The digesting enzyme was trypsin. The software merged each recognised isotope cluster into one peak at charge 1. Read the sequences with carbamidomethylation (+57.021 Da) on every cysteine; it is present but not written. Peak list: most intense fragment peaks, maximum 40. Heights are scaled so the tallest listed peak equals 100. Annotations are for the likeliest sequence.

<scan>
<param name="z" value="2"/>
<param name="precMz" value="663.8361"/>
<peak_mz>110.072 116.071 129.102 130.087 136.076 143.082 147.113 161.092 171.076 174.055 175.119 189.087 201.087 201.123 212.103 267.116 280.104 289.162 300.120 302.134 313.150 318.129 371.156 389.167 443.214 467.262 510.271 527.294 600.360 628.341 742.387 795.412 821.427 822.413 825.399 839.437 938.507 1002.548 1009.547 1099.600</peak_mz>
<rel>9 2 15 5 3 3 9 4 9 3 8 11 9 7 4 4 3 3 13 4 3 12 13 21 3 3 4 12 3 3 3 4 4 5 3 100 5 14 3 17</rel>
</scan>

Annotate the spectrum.
161.092: a2
171.076: b2-H2O
175.119: y1
189.087: b2
201.087: int. EA
212.103: int. PN
300.120: b3-H2O
302.134: int. TEA
313.150: int. PNT
318.129: b3
371.156: b4-H2O
389.167: b4
510.271: y5-NH3
527.294: y5
628.341: y6
742.387: y7
821.427: y8-H2O
822.413: y8-NH3
839.437: y8
938.507: y9
1009.547: y10

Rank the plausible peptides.
1) STEAVPNTPPSAR (confidence 0.99)

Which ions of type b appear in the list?
b2, b3 and b4.

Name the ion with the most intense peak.
Identity of m/z 839.437: y8 - the last 8 residues (PNTPPSAR), charge 1+.

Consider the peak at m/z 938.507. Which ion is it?
The ion at m/z 938.507 is y9, corresponding to the last 9 residues (VPNTPPSAR), charge 1+.